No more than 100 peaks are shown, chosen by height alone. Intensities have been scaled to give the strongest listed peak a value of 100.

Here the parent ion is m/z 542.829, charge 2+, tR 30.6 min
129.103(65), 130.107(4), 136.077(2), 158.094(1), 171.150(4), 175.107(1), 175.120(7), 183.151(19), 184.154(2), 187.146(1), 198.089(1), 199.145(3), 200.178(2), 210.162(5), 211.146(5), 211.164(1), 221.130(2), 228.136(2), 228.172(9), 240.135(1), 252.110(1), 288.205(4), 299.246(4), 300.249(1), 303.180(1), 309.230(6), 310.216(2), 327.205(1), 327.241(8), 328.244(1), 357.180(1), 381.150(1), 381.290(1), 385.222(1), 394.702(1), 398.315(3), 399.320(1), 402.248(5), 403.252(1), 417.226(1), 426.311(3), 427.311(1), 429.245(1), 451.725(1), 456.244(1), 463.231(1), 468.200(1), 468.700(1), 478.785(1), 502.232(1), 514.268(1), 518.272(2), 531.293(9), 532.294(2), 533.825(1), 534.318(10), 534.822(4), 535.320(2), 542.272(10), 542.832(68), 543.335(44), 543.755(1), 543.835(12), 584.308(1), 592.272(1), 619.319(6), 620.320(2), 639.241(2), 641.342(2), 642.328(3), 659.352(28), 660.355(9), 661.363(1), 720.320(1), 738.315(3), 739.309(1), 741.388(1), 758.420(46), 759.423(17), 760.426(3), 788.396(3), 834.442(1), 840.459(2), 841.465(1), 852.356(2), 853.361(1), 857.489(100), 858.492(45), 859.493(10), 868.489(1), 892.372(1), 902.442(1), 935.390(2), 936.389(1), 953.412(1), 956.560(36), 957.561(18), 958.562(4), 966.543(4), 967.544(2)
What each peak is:
y1-NH3	158.094
int(VV-CO)	171.150
y1	175.120
int(VV)	199.145
a2	200.178
b2-H2O	210.162
b2-NH3	211.146
b2-H2O M+1	211.164
int(VQ)	228.136
b2	228.172
y2	288.205
a3	299.246
a3 M+1	300.249
b3-H2O	309.230
b3-NH3	310.216
int(VVQ)	327.205
b3	327.241
b3 M+1	328.244
int(VQE)	357.180
y3-NH3	385.222
a4	398.315
a4 M+1	399.320
y3	402.248
y3 M+1	403.252
b4	426.311
b4 M+1	427.311
y7++	429.245
y8++	478.785
y4-NH3	514.268
y4	531.293
y4 M+1	532.294
precursor-H2O++	533.825
precursor-NH3++	534.318
precursor-NH3++ M+1	534.822
precursor-NH3++ M+2	535.320
precursor++	542.832
precursor++ M+1	543.335
precursor++ M+2	543.835
y5-H2O	641.342
y5-NH3	642.328
y5	659.352
y5 M+1	660.355
y5 M+2	661.363
y6-NH3	741.388
y6	758.420
y6 M+1	759.423
y6 M+2	760.426
y7-NH3	840.459
y7-NH3 M+1	841.465
y7	857.489
y7 M+1	858.492
y7 M+2	859.493
y8	956.560
y8 M+1	957.561
y8 M+2	958.562
Best candidate: KVVVQENLR (confident, 99%)
Modified residues: none
Formula: C47H85N15O14
Backbone bonds with an ion: 8 of 8
Observed mass: 1083.643 Da
Residues whose order the peaks leave open: none

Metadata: Species: Homo sapiens. Fragmentation = HCD.